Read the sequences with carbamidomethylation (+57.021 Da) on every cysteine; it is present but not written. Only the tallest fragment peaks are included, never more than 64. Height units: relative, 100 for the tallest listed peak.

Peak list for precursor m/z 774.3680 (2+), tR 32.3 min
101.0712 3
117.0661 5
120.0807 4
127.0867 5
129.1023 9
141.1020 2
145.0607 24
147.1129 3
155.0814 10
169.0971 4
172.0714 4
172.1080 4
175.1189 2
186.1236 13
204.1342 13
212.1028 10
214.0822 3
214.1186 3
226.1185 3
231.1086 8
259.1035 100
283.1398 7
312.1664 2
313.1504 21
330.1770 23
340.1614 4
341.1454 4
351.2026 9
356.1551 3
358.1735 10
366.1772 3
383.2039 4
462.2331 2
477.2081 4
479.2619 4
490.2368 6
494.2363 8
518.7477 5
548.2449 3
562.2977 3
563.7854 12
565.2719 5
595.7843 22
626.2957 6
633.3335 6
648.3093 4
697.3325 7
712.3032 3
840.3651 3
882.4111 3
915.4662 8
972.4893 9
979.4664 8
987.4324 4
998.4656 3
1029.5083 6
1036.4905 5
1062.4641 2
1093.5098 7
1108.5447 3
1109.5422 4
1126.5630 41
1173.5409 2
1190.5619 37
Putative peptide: SGNVPGGPGQAM(ox)QFGK, 99%
Modified residues: oxidation on M12
Monoisotopic mass: 1546.7198 Da
Precursor mass error: +1.0 ppm
Bond coverage: 13 of 15
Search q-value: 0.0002
Protein match: ATP-dependent zinc metalloprotease FtsH (ftsH, Q31PP7)
Organism: Synechococcus elongatus
Measured neutral mass: 1546.721 Da
What each peak is:
ion	m/z
Q immonium	101.0712
a2	117.0661
F immonium	120.0807
int PG-28	127.0867
y1-18	129.1023
b2	145.0607
y1	147.1129
int PG	155.0814
int GN	172.0714
y2-18	186.1236
y2	204.1342
int PGG	212.1028
int NV	214.1186
a3	231.1086
b3	259.1035
int PGQ	283.1398
a4	330.1770
b4-18	340.1614
b4-17	341.1454
y3	351.2026
b4	358.1735
int PGGPG	366.1772
y4-17	462.2331
y4	479.2619
y9(2+)	490.2368
b6-18	494.2363
y10(2+)	518.7477
y5-64	562.2977
y12-64(2+)	563.7854
y12(2+)	595.7843
y5	626.2957
y6-64	633.3335
b8-18	648.3093
y6	697.3325
y8	882.4111
y9-64	915.4662
y10-64	972.4893
y9	979.4664
y11-64	1029.5083
y10	1036.4905
y11	1093.5098
y12-64	1126.5630
y12-17	1173.5409
y12	1190.5619

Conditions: This one is from Synechococcus elongatus PCC 7942 = FACHB-805. The enzyme used for digestion was trypsin. Spectra were acquired on Q Exactive.